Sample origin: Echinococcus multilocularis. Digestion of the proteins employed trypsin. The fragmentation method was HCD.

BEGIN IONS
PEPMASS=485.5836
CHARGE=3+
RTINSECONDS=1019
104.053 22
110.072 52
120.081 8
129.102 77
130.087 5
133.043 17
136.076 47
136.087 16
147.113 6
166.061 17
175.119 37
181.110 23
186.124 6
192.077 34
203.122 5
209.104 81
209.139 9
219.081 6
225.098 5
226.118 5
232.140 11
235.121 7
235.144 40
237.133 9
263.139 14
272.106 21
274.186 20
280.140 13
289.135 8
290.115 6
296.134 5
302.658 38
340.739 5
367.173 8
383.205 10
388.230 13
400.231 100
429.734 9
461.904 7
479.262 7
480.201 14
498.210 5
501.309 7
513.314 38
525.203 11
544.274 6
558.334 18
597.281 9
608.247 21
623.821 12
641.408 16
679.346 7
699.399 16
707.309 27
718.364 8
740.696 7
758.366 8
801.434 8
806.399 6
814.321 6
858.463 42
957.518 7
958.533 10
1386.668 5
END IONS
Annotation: 175.119 = y1 +R, 400.231 = y3 +PQ, 513.314 = y4 +L, 641.408 = y5 +K, 801.434 = y6 +C[Carbamidomethyl], 858.463 = y7 +G, 429.734 = y7 2+, 957.518 = y8 +V, 479.262 = y8 2+, 623.821 = y11 2+ +ASM, 461.904 = y12 3+ +H, 209.104 = b2 +AH, 280.140 = b3 +A, 367.173 = b4 +S, 498.210 = b5 +M, 597.281 = b6 +V, 814.321 = b8 +GC[Carbamidomethyl], 383.205 = y3-NH3, 480.201 = b5-H2O, 181.110 = a2, 219.081 = internal SM, 226.118 = internal PQ, 272.106 = internal ASM-H2O, 289.135 = internal C[Carbamidomethyl]K, 290.115 = internal ASM, 296.134 = internal HAS, 104.053 = immonium M, 110.072 = immonium H, 133.043 = immonium C(cam)
Peptide call: AHASMVGC[Carbamidomethyl]KLPQR, 99%
Molecular formula: C60H103N21O17S2; Intensity explained: 52%; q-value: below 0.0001